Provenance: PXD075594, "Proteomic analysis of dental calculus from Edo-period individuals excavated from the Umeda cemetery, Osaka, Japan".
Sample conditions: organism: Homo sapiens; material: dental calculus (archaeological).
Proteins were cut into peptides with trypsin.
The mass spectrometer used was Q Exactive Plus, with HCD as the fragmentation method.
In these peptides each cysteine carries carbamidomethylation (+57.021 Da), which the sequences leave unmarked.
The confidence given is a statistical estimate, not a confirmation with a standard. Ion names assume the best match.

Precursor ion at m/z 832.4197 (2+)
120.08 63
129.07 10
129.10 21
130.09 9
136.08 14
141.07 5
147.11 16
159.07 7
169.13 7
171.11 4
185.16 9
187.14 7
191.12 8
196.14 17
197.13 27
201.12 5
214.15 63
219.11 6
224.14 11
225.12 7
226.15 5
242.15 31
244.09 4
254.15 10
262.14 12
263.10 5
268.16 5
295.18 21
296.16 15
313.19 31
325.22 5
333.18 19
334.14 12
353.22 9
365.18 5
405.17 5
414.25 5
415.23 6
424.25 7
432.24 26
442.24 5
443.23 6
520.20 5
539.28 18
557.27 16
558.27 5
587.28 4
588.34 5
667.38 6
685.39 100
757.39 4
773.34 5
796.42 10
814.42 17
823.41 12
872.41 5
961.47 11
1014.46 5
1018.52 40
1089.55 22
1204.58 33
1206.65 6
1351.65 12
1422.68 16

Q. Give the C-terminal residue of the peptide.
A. K = lysine.

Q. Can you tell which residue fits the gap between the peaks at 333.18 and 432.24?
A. gap=99.06; residue=valine (V); residue mass=99.07

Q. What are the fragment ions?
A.
- 147.11: y1
- 262.14: y2
- 333.18: y3
- 432.24: y4
- 685.39: y7
- 814.42: y8
- 1018.52: y10
- 1089.55: y11
- 1204.58: y12
- 1351.65: y13
- 1422.68: y14
- 242.15: b2
- 313.19: b3
- 129.10: y1-18
- 130.09: y1-17
- 667.38: y7-18
- 796.42: y8-18
- 224.14: b2-18
- 225.12: b2-17
- 295.18: b3-18
- 296.16: b3-17
- 442.24: b4-18
- 443.23: b4-17
- 557.27: b5-18
- 214.15: a2
- 823.41: prec-18^2
- 129.07: internal AG
- 171.11: internal VA
- 191.12: internal AF-28
- 219.11: internal AF
- 244.09: internal N(+0.98)AG
- 254.15: internal PGV
- 263.10: internal FN(+0.98)
- 334.14: internal AFN(+0.98)
- 353.22: internal PGVV
- 405.17: internal AFN(+0.98)A
- 424.25: internal PGVVA
- 539.28: internal PGVVAD
- 120.08: F immonium

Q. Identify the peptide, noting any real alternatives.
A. QIAFN(+0.98)AGFEPGVVADK
Confidence in the match: almost certain, 99%
Other possibilities: none found

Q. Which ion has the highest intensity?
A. m/z 685.39, ion y7, the last 7 residues (PGVVADK), charge 1+.

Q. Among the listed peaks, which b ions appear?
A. b2 and b3.

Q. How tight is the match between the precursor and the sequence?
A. m/z calculated: 832.4199. Resulting error: -0.3 ppm.

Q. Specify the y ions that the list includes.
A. y1, y2, y3, y4, y7, y8, y10, y11, y12, y13 and y14.